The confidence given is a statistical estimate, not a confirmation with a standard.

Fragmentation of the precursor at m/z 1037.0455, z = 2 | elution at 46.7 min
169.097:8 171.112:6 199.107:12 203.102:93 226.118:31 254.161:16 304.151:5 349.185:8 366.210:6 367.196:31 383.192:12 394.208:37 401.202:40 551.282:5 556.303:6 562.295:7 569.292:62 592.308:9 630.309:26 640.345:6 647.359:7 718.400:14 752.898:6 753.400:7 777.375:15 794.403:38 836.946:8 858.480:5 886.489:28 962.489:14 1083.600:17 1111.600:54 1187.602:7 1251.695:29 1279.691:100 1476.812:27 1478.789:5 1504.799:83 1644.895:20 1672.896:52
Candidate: RPPPAQAPAPQPAPQPAPTPS
Assignment confidence: 99%
Also possible: nothing close
Mods: none
Precursor error: -1.9 ppm
Bonds covered: 10 of 20
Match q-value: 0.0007
Taxon: Mus musculus
Precursor neutral mass: 2072.076 Da
Termini: one end was not made by the enzyme
Fragment ions: {"203.102": "y2", "304.151": "y3", "401.202": "y4", "569.292": "y6", "794.403": "y8", "962.489": "y10", "1187.602": "y12", "254.161": "b2", "647.359": "b6", "718.400": "b7", "886.489": "b9", "1111.600": "b11", "556.303": "b11++", "1279.691": "b13", "640.345": "b13++", "1504.799": "b15", "752.898": "b15++", "1672.896": "b17", "836.946": "b17++", "383.192": "y4-H2O", "551.282": "y6-H2O", "777.375": "y8-NH3", "1083.600": "a11", "1251.695": "a13", "1476.812": "a15", "1644.895": "a17", "169.097": "int. PA", "171.112": "int. PT-CO", "199.107": "int. PT", "226.118": "int. PQ", "367.196": "int. PAPT", "394.208": "int. PPAQ", "562.295": "int. PPPAQA", "592.308": "int. PQPAPT", "753.400": "b15++ M+1"}

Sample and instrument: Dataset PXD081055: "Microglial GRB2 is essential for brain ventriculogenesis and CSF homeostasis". Biological source: Mus musculus. Sample conditions: material: whole brain; genotype: wild type (Grb2 fl/fl control). Proteolysis was carried out with trypsin. Mass spectrometer Q Exactive Plus, fragmentation HCD.